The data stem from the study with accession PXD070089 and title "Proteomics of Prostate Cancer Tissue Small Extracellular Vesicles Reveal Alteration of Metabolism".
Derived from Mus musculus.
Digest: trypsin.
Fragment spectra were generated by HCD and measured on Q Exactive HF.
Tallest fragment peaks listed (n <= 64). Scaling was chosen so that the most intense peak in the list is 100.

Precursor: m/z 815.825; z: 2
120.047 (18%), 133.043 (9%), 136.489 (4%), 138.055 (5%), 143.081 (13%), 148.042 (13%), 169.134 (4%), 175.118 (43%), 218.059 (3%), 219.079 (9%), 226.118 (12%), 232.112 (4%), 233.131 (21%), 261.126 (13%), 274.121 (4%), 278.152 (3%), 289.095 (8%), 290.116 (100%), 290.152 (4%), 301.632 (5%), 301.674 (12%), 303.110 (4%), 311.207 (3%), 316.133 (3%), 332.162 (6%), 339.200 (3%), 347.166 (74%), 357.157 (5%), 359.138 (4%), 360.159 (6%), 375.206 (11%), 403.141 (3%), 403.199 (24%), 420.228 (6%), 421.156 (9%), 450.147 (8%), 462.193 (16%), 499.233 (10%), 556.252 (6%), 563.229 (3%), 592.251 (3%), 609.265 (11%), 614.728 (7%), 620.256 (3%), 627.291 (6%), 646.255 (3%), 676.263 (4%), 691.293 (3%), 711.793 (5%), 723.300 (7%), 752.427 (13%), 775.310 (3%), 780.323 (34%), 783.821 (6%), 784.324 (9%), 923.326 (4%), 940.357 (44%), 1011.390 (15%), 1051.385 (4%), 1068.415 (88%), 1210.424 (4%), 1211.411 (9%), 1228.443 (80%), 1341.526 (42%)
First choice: AAM[Oxidation]LC[Carbamidomethyl]GAC[Carbamidomethyl]GNFDGDR (prob. 99%)
PTMs: oxidation on M3, carbamidomethylation on C5 and carbamidomethylation on C8
Calculated mass: 1629.6334 Da
Explained intensity: 80%
From protein: Mucin-2 (Fcgbpl1, E9PVG8)
Organism: Mus musculus
Measured neutral mass: 1629.635 Da
Order not shown by the fragments: G13-D14
Identified fragments: 133.043 is imm. C(cam), 143.081 is b2, 175.118 is y1, 218.059 is C[Carbamidomethyl]G internal, 219.079 is AM[Oxidation] internal, 226.118 is b3-CH4SO, 233.131 is M[Oxidation]L-CO internal, 261.126 is M[Oxidation]L internal, 274.121 is LC[Carbamidomethyl] internal, 289.095 is C[Carbamidomethyl]GA internal, 290.116 is b3, 332.162 is AM[Oxidation]L internal, 339.200 is b4-CH4SO, 347.166 is y3, 375.206 is a4, 403.141 is AC[Carbamidomethyl]GN internal, 403.199 is b4, 421.156 is M[Oxidation]LC[Carbamidomethyl] internal, 462.193 is y4, 499.233 is b5-CH4SO, 556.252 is b6-CH4SO, 563.229 is b5, 609.265 is y5, 614.728 is y11²⁺, 620.256 is b6, 627.291 is b7-CH4SO, 691.293 is b7, 723.300 is y6, 780.323 is y7, 783.821 is precursor-CH4SO²⁺, 784.324 is precursor-CH4SO²⁺ isotope, 923.326 is y8-NH3, 940.357 is y8, 1011.390 is y9, 1051.385 is y10-NH3, 1068.415 is y10, 1210.424 is y11-H2O, 1211.411 is y11-NH3, 1228.443 is y11